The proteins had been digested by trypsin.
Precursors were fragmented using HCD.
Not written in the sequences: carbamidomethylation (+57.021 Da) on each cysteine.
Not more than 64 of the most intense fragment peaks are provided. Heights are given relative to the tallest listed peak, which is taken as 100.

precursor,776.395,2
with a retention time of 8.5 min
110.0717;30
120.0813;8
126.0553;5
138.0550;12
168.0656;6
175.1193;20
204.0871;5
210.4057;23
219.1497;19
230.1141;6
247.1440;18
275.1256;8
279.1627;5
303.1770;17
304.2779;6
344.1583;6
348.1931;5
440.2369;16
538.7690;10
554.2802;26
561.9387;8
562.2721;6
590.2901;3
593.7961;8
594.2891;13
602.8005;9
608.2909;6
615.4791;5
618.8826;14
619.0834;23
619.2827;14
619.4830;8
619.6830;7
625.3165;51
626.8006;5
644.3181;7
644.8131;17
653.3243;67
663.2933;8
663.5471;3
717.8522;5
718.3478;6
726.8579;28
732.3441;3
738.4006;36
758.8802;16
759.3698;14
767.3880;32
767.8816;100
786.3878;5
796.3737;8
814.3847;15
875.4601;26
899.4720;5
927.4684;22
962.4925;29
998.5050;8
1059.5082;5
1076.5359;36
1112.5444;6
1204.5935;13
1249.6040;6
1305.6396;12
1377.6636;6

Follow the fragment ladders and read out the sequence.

The neutral mass calculated from the precursor m/z 776.395 and charge 2+ is 1550.775 Da.

The y series is read from the C-terminus and starts from water plus a proton (19.018):
y1 175.1193: +156.1015 = R
y2 303.1770: +128.0577 = Q
y3 440.2369: +137.0599 = H
y4 554.2802: +114.0433 = N
y5 625.3165: +71.0363 = A
y6 738.4006: +113.0841 = L/I
y7 875.4601: +137.0595 = H
y8 962.4925: +87.0324 = S
y9 1076.5359: +114.0434 = N
y10 1204.5935: +128.0576 = Q
y11 1305.6396: +101.0461 = T
Last y ion to MH+: 246.14 = a gap that may be F + V (this step gives no order)

The b-ion series, read from the N-terminus, with a start of 1.007 (one proton):
b2 247.1440: +246.1367 = a gap that may be F + V (this step gives no order)
b3 348.1931: +101.0491 = T
b5 590.2901: +242.0970 = a gap that may be N + Q (this step gives no order)
b7 814.3847: +224.0946 = a gap that may be H + S (this step gives no order)
b8 927.4684: +113.0837 = L/I
b9 998.5050: +71.0366 = A
b10 1112.5444: +114.0394 = N
b11 1249.6040: +137.0596 = H
b12 1377.6636: +128.0596 = Q
From the final b ion to the whole peptide (MH+ minus water): 156.11 = R

That gives [246.1367 Da]TQNSHLANHQR; these steps do not settle the rest. I and L are not distinguished.

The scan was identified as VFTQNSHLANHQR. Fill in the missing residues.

Gap 246.1367 -> VF (246.137)
Total: 1550.770 Da calculated, 1550.775 Da from the precursor.

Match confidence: 99%
Interpreted peaks: 110.0717 -> imm H, 120.0813 -> imm F, 175.1193 -> y1+, 219.1497 -> a2+, 230.1141 -> int(TQ), 247.1440 -> b2+, 303.1770 -> y2+, 344.1583 -> int(TQN), 348.1931 -> b3+, 440.2369 -> y3+, 538.7690 -> y9++, 554.2802 -> y4+, 590.2901 -> b5+, 593.7961 -> y10-H2O++, 594.2891 -> y10-NH3++, 602.8005 -> y10++, 608.2909 -> y5-NH3+, 625.3165 -> y5+, 644.3181 -> y11-H2O++, 644.8131 -> y11-NH3++, 653.3243 -> y11++, 717.8522 -> y12-H2O++, 718.3478 -> y12-NH3++, 726.8579 -> y12++, 738.4006 -> y6+, 767.3880 -> prec-H2O++, 767.8816 -> prec-NH3++, 786.3878 -> a7+, 796.3737 -> b7-H2O+, 814.3847 -> b7+, 875.4601 -> y7+, 899.4720 -> a8+, 927.4684 -> b8+, 962.4925 -> y8+, 998.5050 -> b9+, 1059.5082 -> y9-NH3+, 1076.5359 -> y9+, 1112.5444 -> b10+, 1204.5935 -> y10+, 1249.6040 -> b11+, 1305.6396 -> y11+, 1377.6636 -> b12+